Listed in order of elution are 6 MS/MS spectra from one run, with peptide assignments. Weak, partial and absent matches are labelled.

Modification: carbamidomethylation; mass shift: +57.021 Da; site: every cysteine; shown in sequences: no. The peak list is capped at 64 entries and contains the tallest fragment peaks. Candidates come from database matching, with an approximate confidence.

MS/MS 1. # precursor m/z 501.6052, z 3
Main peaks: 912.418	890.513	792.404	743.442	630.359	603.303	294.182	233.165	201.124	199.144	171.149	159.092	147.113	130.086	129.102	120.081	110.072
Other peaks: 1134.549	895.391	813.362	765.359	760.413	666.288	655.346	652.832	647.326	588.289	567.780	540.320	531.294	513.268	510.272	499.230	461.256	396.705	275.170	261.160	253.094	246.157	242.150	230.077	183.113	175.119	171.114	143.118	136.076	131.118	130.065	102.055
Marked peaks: none made
Rank 1: no peptide assigned

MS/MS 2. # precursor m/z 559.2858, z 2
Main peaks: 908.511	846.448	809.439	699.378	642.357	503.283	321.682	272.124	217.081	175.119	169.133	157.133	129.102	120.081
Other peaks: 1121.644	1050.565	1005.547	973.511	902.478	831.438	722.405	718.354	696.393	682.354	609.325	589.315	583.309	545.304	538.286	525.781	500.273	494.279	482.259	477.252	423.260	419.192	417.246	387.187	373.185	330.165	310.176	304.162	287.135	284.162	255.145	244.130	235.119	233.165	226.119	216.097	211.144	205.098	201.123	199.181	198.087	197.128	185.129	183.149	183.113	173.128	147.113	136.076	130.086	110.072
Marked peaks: y_1 175.119, b_2-H2O 198.087, b_2 216.097, b_3 287.135, y_2 304.162, y_4 589.315, y_5 718.354, y_6 831.438, y_7 902.478, y_8 973.511
Rank 1: (+43.01)-TAALEVWER, 0.40; else something else, 0.60

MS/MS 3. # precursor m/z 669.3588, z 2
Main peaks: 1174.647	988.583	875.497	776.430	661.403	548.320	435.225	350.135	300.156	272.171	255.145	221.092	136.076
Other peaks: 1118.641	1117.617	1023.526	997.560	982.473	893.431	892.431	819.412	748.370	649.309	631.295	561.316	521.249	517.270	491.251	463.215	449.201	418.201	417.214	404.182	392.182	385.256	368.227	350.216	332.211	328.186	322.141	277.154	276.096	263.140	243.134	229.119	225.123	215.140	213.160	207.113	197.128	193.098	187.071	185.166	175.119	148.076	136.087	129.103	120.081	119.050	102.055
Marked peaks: none made
Rank 1: not identified

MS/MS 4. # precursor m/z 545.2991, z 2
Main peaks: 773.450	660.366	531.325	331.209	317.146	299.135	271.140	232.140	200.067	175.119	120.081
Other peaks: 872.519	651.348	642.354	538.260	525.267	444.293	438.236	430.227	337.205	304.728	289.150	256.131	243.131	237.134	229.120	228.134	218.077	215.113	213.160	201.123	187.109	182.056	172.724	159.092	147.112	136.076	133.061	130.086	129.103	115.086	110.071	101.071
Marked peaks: y_1 175.119, int(SV) 187.109, b_2-H2O 200.067, int(SI) 201.123, int(VL) 213.160, y_2-NH3 215.113, b_2 218.077, y_2 232.140, a_3 289.150, b_3-H2O 299.135, b_3 317.146, y_3 331.209, b_4 430.227, y_4 444.293, y_5 531.325, y_6-H2O 642.354, y_6 660.366, y_7 773.450, y_8 872.519
Rank 1: (+43.01)-SSVLESIVGR, 0.90
PTMs: carbamylation on the N-terminus
Formula: C45H80N14O17
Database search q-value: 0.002
Stretches of unproven order: S1-S2

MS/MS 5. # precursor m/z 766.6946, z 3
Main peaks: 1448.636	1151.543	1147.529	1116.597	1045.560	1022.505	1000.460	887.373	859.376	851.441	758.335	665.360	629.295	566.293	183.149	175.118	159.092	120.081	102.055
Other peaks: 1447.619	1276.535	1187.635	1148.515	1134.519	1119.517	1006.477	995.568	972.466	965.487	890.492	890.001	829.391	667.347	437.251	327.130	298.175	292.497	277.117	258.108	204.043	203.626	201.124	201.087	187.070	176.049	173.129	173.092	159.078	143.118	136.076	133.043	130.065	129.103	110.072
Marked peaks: Imm-E 102.055, Imm-F 120.081, Imm-Y 136.076, int(EG-CO) 159.078, Imm-W 159.092, y_1 175.118, int(EG) 187.070, int(FE) 277.117, y_3 437.251, y_4 566.293, b_5 629.295, y_5 665.360, b_6 758.335, y_6 851.441, a_7 859.376, b_7 887.373, y_7 965.487, a_8 972.466, b_8 1000.460, y_8 1022.505, y_9-NH3 1134.519, b_9 1147.529, y_9 1151.543, b_12 1447.619
Rank 1: LRDDD(+14.02)EELFEGNWVEYVR, 0.25; else LRD(+14.02)DDEELFEGNWVEYVR, 0.25; else LRDD(+14.02)DEELFEGNWVEYVR, 0.25; else LR(+14.02)DDDEELFEGNWVEYVR, 0.15

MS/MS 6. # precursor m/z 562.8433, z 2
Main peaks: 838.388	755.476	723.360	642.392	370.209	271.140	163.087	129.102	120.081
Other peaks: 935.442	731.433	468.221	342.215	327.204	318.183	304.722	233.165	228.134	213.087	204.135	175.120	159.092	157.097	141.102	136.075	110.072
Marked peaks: a_1 129.102, b_1 157.097, y_1 175.120, b_2 271.140, int(NVI) 327.204, a_3 342.215, b_3 370.209, y_6 642.392, y_7 755.476
Rank 1: (+43.01)-LNVIPVLASR, 0.85; else something else, 0.15
PTMs: carbamylation on the N-terminus
Formula: C50H89N15O14
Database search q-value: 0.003
Stretches of unproven order: P5-S9

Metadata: The proteins were cleaved with trypsin. Acquisition was done on Q Exactive.